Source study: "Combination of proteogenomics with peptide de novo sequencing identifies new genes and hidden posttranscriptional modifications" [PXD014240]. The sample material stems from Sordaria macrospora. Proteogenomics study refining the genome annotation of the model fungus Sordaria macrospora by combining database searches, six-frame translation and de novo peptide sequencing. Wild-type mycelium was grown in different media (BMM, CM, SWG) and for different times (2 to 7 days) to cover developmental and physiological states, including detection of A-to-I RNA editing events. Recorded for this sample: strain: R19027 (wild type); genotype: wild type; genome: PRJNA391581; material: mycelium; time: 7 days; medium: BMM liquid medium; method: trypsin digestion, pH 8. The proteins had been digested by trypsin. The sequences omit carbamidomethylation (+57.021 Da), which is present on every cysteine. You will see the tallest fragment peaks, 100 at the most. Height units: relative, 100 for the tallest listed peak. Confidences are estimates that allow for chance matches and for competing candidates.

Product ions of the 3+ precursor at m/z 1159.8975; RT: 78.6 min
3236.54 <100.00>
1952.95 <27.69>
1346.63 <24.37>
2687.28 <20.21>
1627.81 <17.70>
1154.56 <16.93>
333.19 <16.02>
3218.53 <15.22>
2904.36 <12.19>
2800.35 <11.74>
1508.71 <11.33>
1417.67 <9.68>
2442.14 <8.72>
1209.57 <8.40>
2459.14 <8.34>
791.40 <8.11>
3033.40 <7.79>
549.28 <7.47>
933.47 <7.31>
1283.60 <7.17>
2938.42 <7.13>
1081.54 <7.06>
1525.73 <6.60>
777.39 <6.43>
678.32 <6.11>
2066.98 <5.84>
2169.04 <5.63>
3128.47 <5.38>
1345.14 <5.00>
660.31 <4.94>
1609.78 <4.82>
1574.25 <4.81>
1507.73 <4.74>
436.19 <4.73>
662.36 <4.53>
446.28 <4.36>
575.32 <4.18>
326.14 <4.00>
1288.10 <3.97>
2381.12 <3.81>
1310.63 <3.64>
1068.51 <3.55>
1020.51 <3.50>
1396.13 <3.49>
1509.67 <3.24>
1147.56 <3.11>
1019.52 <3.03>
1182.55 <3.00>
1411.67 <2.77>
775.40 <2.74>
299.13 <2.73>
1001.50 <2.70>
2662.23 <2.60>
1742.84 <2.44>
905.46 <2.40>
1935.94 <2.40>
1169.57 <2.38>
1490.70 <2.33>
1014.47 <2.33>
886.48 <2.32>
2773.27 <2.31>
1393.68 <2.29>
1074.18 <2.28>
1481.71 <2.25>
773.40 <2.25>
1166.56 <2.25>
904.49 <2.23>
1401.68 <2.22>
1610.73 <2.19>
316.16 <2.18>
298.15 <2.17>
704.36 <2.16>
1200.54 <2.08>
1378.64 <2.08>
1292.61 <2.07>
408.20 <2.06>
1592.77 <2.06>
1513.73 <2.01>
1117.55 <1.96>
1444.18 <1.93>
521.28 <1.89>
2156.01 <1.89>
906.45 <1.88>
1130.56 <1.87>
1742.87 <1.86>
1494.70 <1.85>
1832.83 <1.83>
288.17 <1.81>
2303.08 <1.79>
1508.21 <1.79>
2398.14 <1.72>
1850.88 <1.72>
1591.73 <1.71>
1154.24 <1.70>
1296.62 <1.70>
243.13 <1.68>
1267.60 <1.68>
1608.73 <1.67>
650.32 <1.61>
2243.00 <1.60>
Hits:
* EIPNSHILDQYTNPNNPLAHEFGTAEEIWK: confident
Precursor error: +2.0 ppm
Share of listed intensity explained: 53%
Bonds covered: 20 of 29
Protein: Cystathionine beta-synthase (SMACR_09602, A0A8S8ZJL7)
Organism: Sordaria macrospora
Measured neutral mass: 3476.671 Da
Identified fragments: 243.13 is b2; 299.13 is internal PNS; 316.16 is y2-NH3; 326.14 is internal NPN; 333.19 is y2; 436.19 is internal PNSH; 446.28 is y3; 549.28 is internal PNSHI; 575.32 is y4; 650.32 is a6; 660.31 is b6-H2O; 662.36 is internal PNSHIL; 678.32 is b6; 704.36 is y5; 773.40 is b7-H2O; 775.40 is y6; 791.40 is b7; 886.48 is b8-H2O; 904.49 is b8; 933.47 is y8; 1001.50 is b9-H2O; 1019.52 is b9; 1130.56 is b10-NH3; 1147.56 is b10; 1209.57 is y10; 1310.63 is b11; 1346.63 is y11; 1378.64 is b25-H2O++; 1393.68 is b12-H2O; 1411.67 is b12; 1417.67 is y12; 1507.73 is b13-H2O; 1508.71 is b13-NH3; 1513.73 is y13-NH3; 1525.73 is b13; 1627.81 is y14; 1850.88 is b16; 1935.94 is y17-NH3; 1952.95 is y17; 2066.98 is y18; 2381.12 is b21-NH3; 2398.14 is b21; 2442.14 is y21-NH3; 2459.14 is y21; 2687.28 is y23; 2800.35 is y24; 3128.47 is b28-NH3; 3218.53 is y28-NH3